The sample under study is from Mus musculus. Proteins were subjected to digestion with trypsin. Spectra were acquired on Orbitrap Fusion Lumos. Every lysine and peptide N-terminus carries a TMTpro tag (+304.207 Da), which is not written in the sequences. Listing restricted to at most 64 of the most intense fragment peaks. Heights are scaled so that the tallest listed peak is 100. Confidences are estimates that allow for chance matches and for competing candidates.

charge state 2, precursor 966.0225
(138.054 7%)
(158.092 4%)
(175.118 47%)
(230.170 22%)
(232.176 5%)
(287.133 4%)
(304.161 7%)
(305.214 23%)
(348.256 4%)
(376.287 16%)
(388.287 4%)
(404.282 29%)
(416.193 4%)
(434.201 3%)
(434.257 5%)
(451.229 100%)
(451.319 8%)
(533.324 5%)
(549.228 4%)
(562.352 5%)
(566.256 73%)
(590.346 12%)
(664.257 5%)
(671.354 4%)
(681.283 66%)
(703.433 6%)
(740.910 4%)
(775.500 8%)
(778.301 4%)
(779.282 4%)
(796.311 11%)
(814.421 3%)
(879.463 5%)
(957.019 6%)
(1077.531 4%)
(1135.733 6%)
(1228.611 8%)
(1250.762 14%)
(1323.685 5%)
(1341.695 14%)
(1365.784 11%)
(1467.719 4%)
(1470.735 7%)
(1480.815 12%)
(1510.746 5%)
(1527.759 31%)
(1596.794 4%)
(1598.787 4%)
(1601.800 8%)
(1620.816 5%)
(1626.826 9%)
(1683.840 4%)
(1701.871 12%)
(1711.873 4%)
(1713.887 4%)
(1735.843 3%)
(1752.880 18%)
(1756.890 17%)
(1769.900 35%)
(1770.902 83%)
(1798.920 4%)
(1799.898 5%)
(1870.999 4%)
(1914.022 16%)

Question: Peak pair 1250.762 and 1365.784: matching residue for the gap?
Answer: The residue matching the gap of 115.022 is aspartate (D), residue mass 115.027.

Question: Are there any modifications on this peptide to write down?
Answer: None to report.

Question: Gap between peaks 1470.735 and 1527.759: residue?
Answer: Between the peaks lies a gap of 57.024, matching glycine (G), for which the residue mass is 57.021.

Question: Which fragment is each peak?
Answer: 175.118 = y1+ +R, 304.161 = y2+ +E, 451.229 = y3+ +F, 566.256 = y4+ +D, 681.283 = y5+ +D, 796.311 = y6+ +D, 1228.611 = y7+ +K, 1341.695 = y8+ +L, 671.354 = y8++, 1470.735 = y9+ +E, 1527.759 = y10+ +G, 404.282 = b1+ +V, 590.346 = b3+ +GE, 703.433 = b4+ +L, 1135.733 = b5+ +K, 1250.762 = b6+ +D, 1365.784 = b7+ +D, 1480.815 = b8+ +D, 740.910 = b8++, 158.092 = y1-NH3+, 287.133 = y2-NH3+, 434.201 = y3-NH3+, 549.228 = y4-NH3+, 664.257 = y5-NH3+, 778.301 = y6-H2O+, 779.282 = y6-NH3+, 1323.685 = y8-H2O+, 1510.746 = y10-NH3+, 376.287 = a1+, 562.352 = a3+, 957.019 = precursor-H2O++, 305.214 = tag ion

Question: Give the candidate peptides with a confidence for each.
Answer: VGELKDDDFER
Probability correct: 99%

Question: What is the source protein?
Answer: Dual specificity mitogen-activated protein kinase kinase 2 (Map2k2, Q63932), residues 64 to 74.

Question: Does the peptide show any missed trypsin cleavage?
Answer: Count: 1. Location: after K5.